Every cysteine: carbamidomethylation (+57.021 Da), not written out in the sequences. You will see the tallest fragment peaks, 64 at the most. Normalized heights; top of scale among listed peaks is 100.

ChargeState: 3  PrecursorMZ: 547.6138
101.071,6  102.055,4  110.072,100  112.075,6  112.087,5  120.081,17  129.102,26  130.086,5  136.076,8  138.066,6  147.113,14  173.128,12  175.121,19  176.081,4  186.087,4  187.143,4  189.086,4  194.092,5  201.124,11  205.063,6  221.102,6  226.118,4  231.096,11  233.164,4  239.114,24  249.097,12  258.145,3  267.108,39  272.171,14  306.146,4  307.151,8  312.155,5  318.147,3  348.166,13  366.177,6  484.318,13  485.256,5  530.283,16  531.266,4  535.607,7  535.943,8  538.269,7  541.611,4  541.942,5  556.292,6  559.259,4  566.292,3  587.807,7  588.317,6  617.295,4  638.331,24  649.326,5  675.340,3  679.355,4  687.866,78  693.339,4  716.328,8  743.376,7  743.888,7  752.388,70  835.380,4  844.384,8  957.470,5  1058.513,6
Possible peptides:
1) HEVTVTLQCAGNRR: probable
Mods: only the fixed ones | Formula: C66H113N25O22S | Precursor mass error: -1.0 ppm | Explained intensity: 67% | Bonds covered: 6 of 13 | Stretches of unproven order: T6-R13
Identified fragments: 110.072 is imm(H) | 687.866 is y12++ | 752.388 is y13++ | 267.108 is b2 | 239.114 is a2 | 638.331 is y11++ | 175.121 is y1 | 348.166 is b3-H2O | 249.097 is b2-H2O | 173.128 is VT-CO internal | 201.124 is VT internal | 844.384 is y7-NH3 | 716.328 is y6-NH3 | 538.269 is y9++ | 743.376 is y13-H2O++ | 587.807 is y10++ | 101.071 is imm(Q) | 556.292 is y5-NH3 | 1058.513 is y9-NH3 | 366.177 is b3 | 541.942 is precursor-NH3+++ | 649.326 is b6-H2O | 112.087 is imm(R-NH3) | 485.256 is y4-NH3 | 957.470 is y8-NH3 | 102.055 is imm(E) | 541.611 is precursor-H2O+++ | 679.355 is y12-NH3++ | 566.292 is b5

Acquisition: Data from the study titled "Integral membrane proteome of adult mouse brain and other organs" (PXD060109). The sample was obtained from Mus musculus. Conditions of this sample: genotype: wild type; material: skeletal muscle; extract: integral membrane fraction (carbonate-extracted); time: adult. Proteolytic enzyme: trypsin.